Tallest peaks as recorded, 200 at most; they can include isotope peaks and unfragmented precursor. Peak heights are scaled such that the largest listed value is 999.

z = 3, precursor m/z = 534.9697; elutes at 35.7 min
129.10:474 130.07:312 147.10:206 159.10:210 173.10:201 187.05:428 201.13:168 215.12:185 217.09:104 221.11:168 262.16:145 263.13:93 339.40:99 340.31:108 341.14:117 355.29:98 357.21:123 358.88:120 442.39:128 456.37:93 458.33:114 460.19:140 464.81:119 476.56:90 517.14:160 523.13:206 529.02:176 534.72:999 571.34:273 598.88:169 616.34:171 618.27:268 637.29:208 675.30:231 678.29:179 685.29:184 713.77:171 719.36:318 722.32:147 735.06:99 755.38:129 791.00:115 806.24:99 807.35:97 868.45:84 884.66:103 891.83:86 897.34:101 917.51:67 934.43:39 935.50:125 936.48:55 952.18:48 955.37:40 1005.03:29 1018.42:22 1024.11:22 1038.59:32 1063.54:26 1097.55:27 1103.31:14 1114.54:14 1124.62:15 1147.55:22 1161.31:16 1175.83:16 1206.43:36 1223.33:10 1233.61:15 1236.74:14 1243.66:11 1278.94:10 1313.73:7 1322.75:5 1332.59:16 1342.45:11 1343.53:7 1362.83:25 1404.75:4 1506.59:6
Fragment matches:
  147.10 y1
  460.19 y4
  618.27 y6
  719.36 y7
  935.50 y9
  517.14 y10²⁺
  215.12 b2
  458.33 b4
  571.34 b5
  755.38 b7
  129.10 y1-H2O
  355.29 y3-H2O
  917.51 y9-H2O
  1243.66 y12-NH3
  187.05 a2 or y3²⁺
  529.02 precursor-H2O³⁺
  936.48 y9+i
Plausible peptides: {"TIKDIPSETGTSLIK": "secure"}
PTMs: none
Share of listed intensity explained: 34%
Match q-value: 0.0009
Species: Mus musculus
Measured neutral mass: 1601.887 Da

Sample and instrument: Organism of origin: Mus musculus. Recorded for this sample: strain: Swiss; material: brain synaptic membrane fraction; time: postnatal day 15; extract: co-immunoprecipitation, on-bead tryptic digest. Proteins were cut into peptides with trypsin. Run on Orbitrap Fusion, fragmented with HCD. Fragments were measured at unit resolution, so match them within 0.5 m/z.